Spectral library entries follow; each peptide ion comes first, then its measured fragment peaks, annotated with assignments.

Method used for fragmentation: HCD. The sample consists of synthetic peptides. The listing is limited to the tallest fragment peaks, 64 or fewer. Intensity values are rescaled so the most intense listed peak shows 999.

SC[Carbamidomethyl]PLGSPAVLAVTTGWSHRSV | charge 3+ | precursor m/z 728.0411
105.066   37
116.071   51
120.081   73
129.102   39
136.076   24
156.077   23
173.092   45
183.149   64 PL-CO internal
201.124   29 VT internal
211.144   53 PL internal
213.033   103
220.075   69 a2
233.150   23
248.070   332 b2
286.176   55
327.166   141
355.198   28 PLGS internal
458.206   27 b4
485.287   27
585.310   22 y5
613.812   25
621.299   26
622.355   22
639.681   28
640.334   28
644.298   24
645.686   707 y19+++
699.030   31 y20+++
700.384   31
700.895   23
709.710   46
716.378   22
719.381   31
721.683   62
722.350   67
790.933   98 y15++
808.367   82
815.877   28
828.413   26 y7
834.448   44 y16++
857.901   109
862.958   264 y17++
872.419   54
889.443   31
890.425   21
890.921   31
902.475   24
919.494   97 y18++
928.486   171
929.477   69
931.440   48
959.028   33 y19-H2O++
959.521   44 y19-NH3++
960.008   27
965.946   156
968.027   999 y19++
974.950   75
982.987   23
985.983   23
1005.526   42
1025.038   32
1030.504   40 y9
1034.033   65
1313.701   22 y12
ID confidence: 99%

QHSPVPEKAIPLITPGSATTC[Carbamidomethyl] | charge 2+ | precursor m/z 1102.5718
249.098   38 b2-NH3
266.124   65 b2
280.096   29 y2
313.150   45 PGSA internal
336.130   26 b3-NH3
353.157   71 b3
381.142   37 y3
396.186   24
414.198   42 PGSAT internal
515.247   35 PGSATT internal
532.250   62 b5-NH3
549.278   47 b5
657.266   26
675.277   37 y7-H2O
693.287   653 y7
693.357   30
700.362   159
747.429   26 b14-H2O++
756.435   26 b14++
787.374   27
794.334   410 y8
801.410   47
903.498   33 b18-H2O++
907.417   56 y9
912.500   24 b18++
913.008   38 b18++ isotope
931.391   27
954.019   28 b19-H2O++
954.515   56 b19-NH3++
963.025   47 b19++
970.510   34
973.939   27
995.537   24
996.043   38
1004.547   52 b20-H2O++
1013.547   32 b20++
1038.536   30 y20++
1069.576   35 b10-H2O
1070.016   27
1070.570   163 b10-NH3
1070.991   70
1071.557   62
1074.465   29
1084.554   58
1085.061   86
1087.590   229 b10
1093.009   31
1093.572   592 precursor-H2O++
1094.068   999 precursor-NH3++
1117.555   363 y11
1126.508   26
1232.558   24
1280.687   37 b12-NH3
1392.799   34 b13-H2O
1393.781   132 b13-NH3
1410.816   122 b13
1475.839   31
1476.818   58
1493.850   87 b14-H2O
1494.837   183 b14-NH3
1505.654   75
1511.860   153 b14
1655.871   84 y16
1851.987   34 y18
ID confidence: 99%

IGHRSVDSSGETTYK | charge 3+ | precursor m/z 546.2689
129.102   96 y1-H2O
136.076   61 imm(Y)
147.113   76 y1
157.134   150
171.113   82 b2
185.128   86
298.152   66
310.176   98 y2
311.694   128
325.690   173 b6++
326.663   41
332.165   70
383.204   481 b7++
393.191   45 y7++
417.718   52 b8-H2O++
422.170   53
426.718   220 b8++
454.166   257
461.231   115 b9-H2O++
467.210   66
470.236   91 b9++
483.562   42
484.213   176
489.567   554 y13+++
498.744   53 b10++
508.575   366 y14+++
510.710   50
510.927   67
512.273   85 y4
514.232   113
523.302   40
531.603   40
534.260   96
534.597   111
540.265   469 precursor-H2O+++
563.266   159 b11++
604.789   54 b12-H2O++
613.792   49 b12++
641.314   55 y5
646.309   62
647.791   92
652.317   55
655.313   110 b13-H2O++
664.821   39
665.317   123 y12++
698.335   305 y6
712.313   62
733.847   334 y13++
736.843   45 b14-H2O++
747.839   114
748.330   106
753.354   63 y14-H2O++
755.843   92
760.292   102
762.357   999 y14++
764.401   44
765.407   115 b7
785.367   173 y7
843.330   48
852.436   43 b8
872.397   240 y8
873.416   88
907.323   173
987.424   158 y9
ID confidence: 99%